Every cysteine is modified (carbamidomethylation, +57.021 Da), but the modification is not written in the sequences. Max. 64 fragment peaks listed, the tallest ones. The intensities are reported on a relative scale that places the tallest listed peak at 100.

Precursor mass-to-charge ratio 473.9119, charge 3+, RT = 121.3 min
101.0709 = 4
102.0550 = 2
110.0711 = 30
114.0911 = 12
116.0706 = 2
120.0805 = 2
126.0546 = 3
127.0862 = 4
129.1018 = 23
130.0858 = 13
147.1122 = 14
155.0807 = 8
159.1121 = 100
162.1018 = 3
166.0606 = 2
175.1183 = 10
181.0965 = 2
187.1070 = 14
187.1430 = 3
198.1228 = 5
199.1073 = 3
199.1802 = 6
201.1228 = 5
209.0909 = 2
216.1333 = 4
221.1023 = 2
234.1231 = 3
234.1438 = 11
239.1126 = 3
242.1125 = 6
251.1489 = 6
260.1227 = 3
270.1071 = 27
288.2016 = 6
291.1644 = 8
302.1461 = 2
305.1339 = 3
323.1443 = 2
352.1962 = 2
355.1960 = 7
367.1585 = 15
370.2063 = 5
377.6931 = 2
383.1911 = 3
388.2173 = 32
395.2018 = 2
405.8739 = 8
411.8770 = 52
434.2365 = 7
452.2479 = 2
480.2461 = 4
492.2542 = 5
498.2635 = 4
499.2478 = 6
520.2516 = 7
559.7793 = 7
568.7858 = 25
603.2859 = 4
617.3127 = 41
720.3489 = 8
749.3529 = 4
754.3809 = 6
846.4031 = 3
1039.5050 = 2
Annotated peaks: 147.1122 is y1 +K | 234.1438 is y2 +S | 291.1644 is y3 +G | 388.2173 is y4 +P | 754.3809 is y7 +HTQ | 377.6931 is y7(2+) | 434.2365 is y8(2+) +I | 1039.5050 is y10 +GD | 568.7858 is y11(2+) +P | 617.3127 is y12(2+) +P | 411.8770 is y12(3+) | 187.1070 is b2 +SV | 129.1018 is y1-H2O | 130.0858 is y1-NH3 | 216.1333 is y2-H2O | 370.2063 is y4-H2O | 498.2635 is y5-H2O | 499.2478 is y5-NH3 | 559.7793 is y11-H2O(2+) | 159.1121 is a2 | 127.0862 is int(PG-CO) | 155.0807 is int(PG) | 221.1023 is int(HT-H2O) | 239.1126 is int(HT) | 242.1125 is int(PGS) | 251.1489 is int(IH) | 270.1071 is int(PGD) | 352.1962 is int(IHT) | 367.1585 is int(PPGD) | 383.1911 is int(PGDI) | 480.2461 is int(PPGDI) | 520.2516 is int(PGDIH) | 101.0709 is Imm-Q | 110.0711 is Imm-H
Leading candidate: SVPPGDIHTQPGSK - 99%
PTMs: none
Molecular formula: C61H98N18O21
Calculated mass: 1418.7154 Da
Mass error: -1.1 ppm
Share of listed intensity explained: 80%
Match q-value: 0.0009
Protein match: Major sperm protein (Bm5772, A0A0J9XNX3)
Organism: Brugia malayi
Observed mass: 1418.714 Da
Cleavage: one end was not made by the enzyme

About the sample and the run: The sample was taken from Brugia malayi. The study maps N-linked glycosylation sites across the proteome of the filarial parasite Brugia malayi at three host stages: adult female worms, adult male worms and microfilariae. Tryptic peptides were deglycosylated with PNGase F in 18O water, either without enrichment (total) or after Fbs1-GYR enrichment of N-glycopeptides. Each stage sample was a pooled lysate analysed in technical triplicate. The sample: material: whole worms; time: adult male; treatment: PNGase F deglycosylation in 18O water; extract: total tryptic peptides (no enrichment). Proteins were subjected to digestion with trypsin. Instrument | Q Exactive.